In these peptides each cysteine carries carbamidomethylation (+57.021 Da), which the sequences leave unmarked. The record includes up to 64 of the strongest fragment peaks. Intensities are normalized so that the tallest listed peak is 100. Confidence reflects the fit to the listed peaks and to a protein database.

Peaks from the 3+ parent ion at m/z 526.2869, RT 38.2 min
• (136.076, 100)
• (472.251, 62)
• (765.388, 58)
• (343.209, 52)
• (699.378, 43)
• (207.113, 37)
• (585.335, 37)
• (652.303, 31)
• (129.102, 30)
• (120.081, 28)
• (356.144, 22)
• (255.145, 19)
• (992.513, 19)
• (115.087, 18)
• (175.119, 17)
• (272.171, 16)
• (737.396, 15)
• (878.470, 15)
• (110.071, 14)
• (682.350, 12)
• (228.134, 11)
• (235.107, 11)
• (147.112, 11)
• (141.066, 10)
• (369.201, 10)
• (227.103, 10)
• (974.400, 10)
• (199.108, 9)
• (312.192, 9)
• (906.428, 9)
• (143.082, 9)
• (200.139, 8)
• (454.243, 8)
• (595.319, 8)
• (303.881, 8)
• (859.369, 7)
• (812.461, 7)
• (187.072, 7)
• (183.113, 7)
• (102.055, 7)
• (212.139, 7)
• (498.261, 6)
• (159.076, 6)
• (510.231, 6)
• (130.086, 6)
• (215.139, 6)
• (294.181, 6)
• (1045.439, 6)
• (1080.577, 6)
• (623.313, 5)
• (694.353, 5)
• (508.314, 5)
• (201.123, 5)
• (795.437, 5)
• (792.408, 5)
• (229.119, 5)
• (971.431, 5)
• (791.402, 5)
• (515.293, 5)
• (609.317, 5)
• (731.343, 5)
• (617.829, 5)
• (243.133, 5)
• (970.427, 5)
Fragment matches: 175.119 [y1] | 272.171 [y2] | 343.209 [y3] | 472.251 [y4] | 585.335 [y5] | 699.378 [y6] | 812.461 [y7] | 143.082 [b2] | 652.303 [b7] | 765.388 [b8] | 878.470 [b9] | 992.513 [b10] | 617.829 [b12^2] | 255.145 [y2-NH3] | 454.243 [y4-H2O] | 682.350 [y6-NH3] | 795.437 [y7-NH3] | 609.317 [b12-NH3^2] | 115.087 [a2] | 737.396 [a8] | 183.113 [internal-LS-H2O] | 200.139 [internal-LN-CO] | 201.123 [internal-LS] | 215.139 [internal-LE-CO] | 228.134 [internal-LN] | 243.133 [internal-LE] | 102.055 [imm(E)] | 110.071 [imm(H)]
Ranking:
- AALSHDGILNLEAPR (confidence 99%)
Formula: C68H113N21O22
Monoisotopic mass: 1575.8369 Da
Matched intensity: 54%
Backbone bonds with an ion: 9 of 14
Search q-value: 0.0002
Species: Homo sapiens

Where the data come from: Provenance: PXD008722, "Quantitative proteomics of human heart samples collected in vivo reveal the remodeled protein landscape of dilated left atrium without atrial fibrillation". The sample material stems from Homo sapiens. Tissue homogenized, TCA precipitated, reduced/alkylated, Lys-C/trypsin in-solution digest, C18 SepPak desalting, high-pH reversed-phase prefractionation into 12 fractions; nano-LC C18 1 h gradient, Q Exactive HF, positive ESI, data-dependent Top12 HCD. Experimental condition: material: right atrium biopsy; clinical group: mitral valve regurgitation; fraction: 8. Enzyme used for proteolysis: trypsin. Acquired with HCD fragmentation.